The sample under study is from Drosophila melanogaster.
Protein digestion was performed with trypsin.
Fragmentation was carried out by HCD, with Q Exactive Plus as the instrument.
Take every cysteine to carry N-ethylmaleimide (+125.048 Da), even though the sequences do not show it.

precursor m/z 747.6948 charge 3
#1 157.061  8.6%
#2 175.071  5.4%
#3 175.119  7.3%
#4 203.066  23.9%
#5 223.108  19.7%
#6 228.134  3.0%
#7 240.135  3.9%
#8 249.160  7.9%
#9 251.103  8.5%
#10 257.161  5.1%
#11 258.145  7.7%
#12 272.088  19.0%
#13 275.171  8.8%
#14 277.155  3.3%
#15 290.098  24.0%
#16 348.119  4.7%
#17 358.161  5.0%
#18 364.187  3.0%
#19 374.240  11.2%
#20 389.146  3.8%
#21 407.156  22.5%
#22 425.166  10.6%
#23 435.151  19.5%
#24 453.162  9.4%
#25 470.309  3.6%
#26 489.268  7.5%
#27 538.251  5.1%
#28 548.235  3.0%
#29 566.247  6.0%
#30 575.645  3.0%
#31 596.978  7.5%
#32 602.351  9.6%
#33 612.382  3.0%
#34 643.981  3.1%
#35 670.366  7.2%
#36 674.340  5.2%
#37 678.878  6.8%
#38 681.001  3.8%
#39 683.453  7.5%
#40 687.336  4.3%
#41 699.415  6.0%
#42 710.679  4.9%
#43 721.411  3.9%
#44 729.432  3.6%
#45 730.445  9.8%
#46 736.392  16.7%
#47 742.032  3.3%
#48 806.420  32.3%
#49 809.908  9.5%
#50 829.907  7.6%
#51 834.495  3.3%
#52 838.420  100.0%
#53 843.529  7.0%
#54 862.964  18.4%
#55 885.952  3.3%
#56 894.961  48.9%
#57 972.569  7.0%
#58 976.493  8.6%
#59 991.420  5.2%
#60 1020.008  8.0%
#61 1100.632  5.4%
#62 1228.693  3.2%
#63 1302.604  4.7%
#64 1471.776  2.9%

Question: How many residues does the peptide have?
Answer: Residues: 19.

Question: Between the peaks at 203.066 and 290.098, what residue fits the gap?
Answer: Here the gap is 87.032, a match for serine (S) with its residue mass of 87.032.

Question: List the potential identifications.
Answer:
#1 SDSYLGM[Oxidation]DQQQELKLDVQK [confident]

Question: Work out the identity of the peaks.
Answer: {"175.07": "a2", "203.07": "b2", "223.11": "internal SY-CO", "228.13": "internal VQ", "249.16": "internal YL-CO", "251.10": "internal SY", "257.16": "y2-H2O", "258.15": "y2-NH3", "272.09": "b3-H2O", "275.17": "y2", "277.16": "internal YL", "290.10": "b3", "364.19": "internal SYL", "374.24": "y3", "425.17": "a4", "435.15": "b4-H2O", "453.16": "b4", "489.27": "y4", "538.25": "a5", "548.24": "b5-H2O", "566.25": "b5", "602.35": "y5", "670.37": "y11-NH3²⁺", "678.88": "y11²⁺", "730.45": "y6", "736.39": "y12²⁺", "806.42": "y14-CH4SO²⁺", "809.91": "y13²⁺", "829.91": "y14-NH3²⁺", "838.42": "y14²⁺", "843.53": "y7", "862.96": "y15-CH4SO²⁺", "885.95": "y15-H2O²⁺", "894.96": "y15²⁺", "972.57": "y8", "976.49": "y16²⁺", "1020.01": "y17²⁺", "1100.63": "y9", "1228.69": "y10", "1471.78": "y12"}

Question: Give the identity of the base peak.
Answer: The m/z 838.420 peak is y14²⁺, meaning the last 14 residues (GMDQQQELKLDVQK), charge 2+.

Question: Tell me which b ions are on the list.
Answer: b2, b3, b4 and b5.

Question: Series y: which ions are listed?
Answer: y2, y3, y4, y5, y6, y7, y8, y9, y10, y11, y12, y13, y14, y15, y16 and y17.

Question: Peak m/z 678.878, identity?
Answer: m/z 678.878 is identified as y11²⁺, representing the last 11 residues (QQQELKLDVQK), charge 2+.